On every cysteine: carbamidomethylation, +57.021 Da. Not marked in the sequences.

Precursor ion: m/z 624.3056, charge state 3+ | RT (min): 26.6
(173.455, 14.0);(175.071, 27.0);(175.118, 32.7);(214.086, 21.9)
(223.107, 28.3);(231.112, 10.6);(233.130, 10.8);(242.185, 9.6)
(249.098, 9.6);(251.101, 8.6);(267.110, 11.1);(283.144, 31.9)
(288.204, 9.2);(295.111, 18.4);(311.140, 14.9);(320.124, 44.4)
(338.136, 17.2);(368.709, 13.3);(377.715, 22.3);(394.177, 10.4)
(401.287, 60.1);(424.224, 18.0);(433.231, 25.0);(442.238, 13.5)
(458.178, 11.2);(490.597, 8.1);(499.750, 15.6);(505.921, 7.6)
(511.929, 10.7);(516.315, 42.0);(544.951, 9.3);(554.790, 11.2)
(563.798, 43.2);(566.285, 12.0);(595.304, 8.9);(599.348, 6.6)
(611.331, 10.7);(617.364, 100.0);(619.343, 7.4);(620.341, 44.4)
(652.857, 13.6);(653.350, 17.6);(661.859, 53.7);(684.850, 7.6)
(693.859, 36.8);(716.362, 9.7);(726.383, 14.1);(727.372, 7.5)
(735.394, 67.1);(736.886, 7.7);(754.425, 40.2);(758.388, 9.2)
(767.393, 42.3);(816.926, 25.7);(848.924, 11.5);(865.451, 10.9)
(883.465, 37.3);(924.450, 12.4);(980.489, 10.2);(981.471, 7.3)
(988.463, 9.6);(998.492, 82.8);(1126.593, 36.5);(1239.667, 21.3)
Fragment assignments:
- 175.118: y1 +R
- 288.204: y2 +L
- 401.287: y3 +L
- 516.315: y4 +D
- 617.364: y5 +T
- 754.425: y6 +H
- 377.715: y6 2+
- 883.465: y7 +E
- 442.238: y7 2+
- 998.492: y8 +D
- 499.750: y8 2+
- 1126.593: y9 +K
- 563.798: y9 2+
- 1239.667: y10 +L
- 620.341: y10 2+
- 693.859: y11 2+ +M(ox)
- 767.393: y12 2+ +F
- 511.929: y12 3+
- 848.924: y13 2+ +Y
- 566.285: y13 3+
- 175.071: b2 +SS
- 338.136: b3 +Y
- 599.348: y5-H2O
- 368.709: y6-H2O 2+
- 865.451: y7-H2O
- 433.231: y7-H2O 2+
- 980.489: y8-H2O
- 981.471: y8-NH3
- 554.790: y9-H2O 2+
- 611.331: y10-H2O 2+
- 661.859: y11-CH4SO 2+
- 684.850: y11-H2O 2+
- 735.394: y12-CH4SO 2+
- 758.388: y12-H2O 2+
- 816.926: y13-CH4SO 2+
- 320.124: b3-H2O
- 924.450: b8-CH4SO
- 223.107: internal SY-CO
- 242.185: internal LK
- 249.098: internal EH-H2O
- 251.101: internal SY
- 267.110: internal EH
- 283.144: internal YF-CO
- 295.111: internal FM(ox)
- 311.140: internal YF
- 458.178: internal YFM(ox)
What it could be:
1. SSYFM(ox)LKDEHTDLLR, probability 99%
Modifications: oxidation on M5 | Formula: C82H127N21O27S | Share of listed intensity explained: 85% | Cleavages seen: 13 of 14 | Source protein: 2-hydroxyglutaryl-CoA dehydratase D-component (hgdB, D5RC19) | Organism: Fusobacterium nucleatum | Precursor neutral mass: 1869.895 Da | Stretches of unproven order: none

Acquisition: organism=Fusobacterium nucleatum subsp. nucleatum ATCC 23726. Sample conditions: strain: ATCC 23726. Cleavage enzyme: trypsin. Acquired on Orbitrap Fusion with HCD.